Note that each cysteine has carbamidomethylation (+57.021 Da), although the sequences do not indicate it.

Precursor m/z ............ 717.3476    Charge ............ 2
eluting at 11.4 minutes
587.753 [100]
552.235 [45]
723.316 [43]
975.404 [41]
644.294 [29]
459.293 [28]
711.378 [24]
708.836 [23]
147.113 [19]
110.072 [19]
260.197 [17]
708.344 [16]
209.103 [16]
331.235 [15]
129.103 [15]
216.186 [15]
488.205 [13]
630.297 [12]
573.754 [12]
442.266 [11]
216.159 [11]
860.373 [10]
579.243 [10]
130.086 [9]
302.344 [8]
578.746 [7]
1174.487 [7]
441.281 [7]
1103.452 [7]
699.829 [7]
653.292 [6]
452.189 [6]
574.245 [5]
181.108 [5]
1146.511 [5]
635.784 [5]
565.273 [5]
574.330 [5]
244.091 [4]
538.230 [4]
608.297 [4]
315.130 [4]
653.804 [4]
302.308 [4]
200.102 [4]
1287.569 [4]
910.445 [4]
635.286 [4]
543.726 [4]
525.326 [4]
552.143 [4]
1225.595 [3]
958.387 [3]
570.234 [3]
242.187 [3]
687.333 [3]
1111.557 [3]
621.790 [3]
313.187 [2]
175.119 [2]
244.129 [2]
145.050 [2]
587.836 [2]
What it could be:
- HANREDHDQAIK, almost certain, 99%
Modifications: none; Theoretical neutral mass: 1432.6807 Da; Intensity explained: 83%; Backbone bonds with an ion: 9 of 11; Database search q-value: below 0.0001; Neutral mass: 1432.681 Da; Stretches of unproven order: H1-A2, R4-E5
Explained peaks:
587.753 → b10(2+)
552.235 → b9(2+)
723.316 → b6
975.404 → b8
644.294 → b11(2+)
459.293 → y4
711.378 → y6
708.836 → prec-NH3(2+)
147.113 → y1
110.072 → immonium H
260.197 → y2
708.344 → prec-H2O(2+)
209.103 → b2
331.235 → y3
129.103 → y1-H2O
488.205 → b8(2+)
442.266 → y4-NH3
860.373 → b7
579.243 → b10-NH3(2+)
130.086 → y1-NH3
578.746 → b10-H2O(2+)
1174.487 → b10
441.281 → y4-H2O
1103.452 → b9
452.189 → internal HDQA
181.108 → a2
1146.511 → a10
635.784 → b11-NH3(2+)
244.091 → internal DQ
608.297 → b5
315.130 → internal DQA
200.102 → internal QA
1287.569 → b11
635.286 → b11-H2O(2+)
543.726 → b9-NH3(2+)
1225.595 → y10
958.387 → b8-NH3
242.187 → y2-H2O
1111.557 → y9
313.187 → internal QAI

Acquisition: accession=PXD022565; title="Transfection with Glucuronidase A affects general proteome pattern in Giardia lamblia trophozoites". Sample species: Giardia duodenalis assemblage B. The study tests how stable transfection with a plasmid expressing a foreign gene (E. coli glucuronidase A, GusA, with a puromycin resistance marker) changes the whole proteome of Giardia lamblia WBC6 trophozoites. Untransfected and GusA-transfected trophozoites were compared by label-free shotgun proteomics with three biological replicates each and three repeat injections. Trophozoite pellets lysed in 8 M urea, reduced, alkylated, acetone precipitated, trypsin digested; 500 ng injected in triplicate on EASY-nLC 1000 C18 60 min gradient, Q Exactive HF, top-15 data-dependent acquisition. Recorded for this sample: strain: WBC6; material: trophozoites; genotype: wild type (untransfected); medium: modified TYI-S-33. Protein cleavage by trypsin. For these measurements the instrument was Q Exactive HF and fragmentation was done by HCD.